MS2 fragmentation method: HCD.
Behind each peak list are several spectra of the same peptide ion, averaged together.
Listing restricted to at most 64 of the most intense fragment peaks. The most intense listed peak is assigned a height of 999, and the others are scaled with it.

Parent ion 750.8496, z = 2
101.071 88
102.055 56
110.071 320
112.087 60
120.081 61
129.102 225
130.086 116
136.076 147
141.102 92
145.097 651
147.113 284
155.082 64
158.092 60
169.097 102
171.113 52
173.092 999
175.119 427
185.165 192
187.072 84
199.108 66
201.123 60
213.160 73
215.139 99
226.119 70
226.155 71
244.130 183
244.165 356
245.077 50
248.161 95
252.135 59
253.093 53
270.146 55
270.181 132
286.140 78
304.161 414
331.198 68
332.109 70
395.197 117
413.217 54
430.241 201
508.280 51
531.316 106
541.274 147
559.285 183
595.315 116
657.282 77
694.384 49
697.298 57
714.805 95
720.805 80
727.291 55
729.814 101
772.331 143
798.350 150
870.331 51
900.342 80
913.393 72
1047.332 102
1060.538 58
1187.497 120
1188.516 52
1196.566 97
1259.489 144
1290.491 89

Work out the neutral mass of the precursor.
1499.685 Da, which is the difference m/z − 1.00728 multiplied by 2.

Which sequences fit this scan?
TAATSDEMVSLM[+15.9949]TK
Reliability: very strong, 99%

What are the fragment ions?
102.055 immonium E, 129.102 y1-18, 130.086 y1-17, 145.097 a2, 147.113 y1, 155.082 b2-18, 173.092 b2, 226.119 b3-18, 244.130 b3, 248.161 y2, 331.198 y3-64, 332.109 internal SDE, 395.197 y3, 413.217 y7^2+, 508.280 y4, 531.316 y5-64, 595.315 y5, 694.384 y6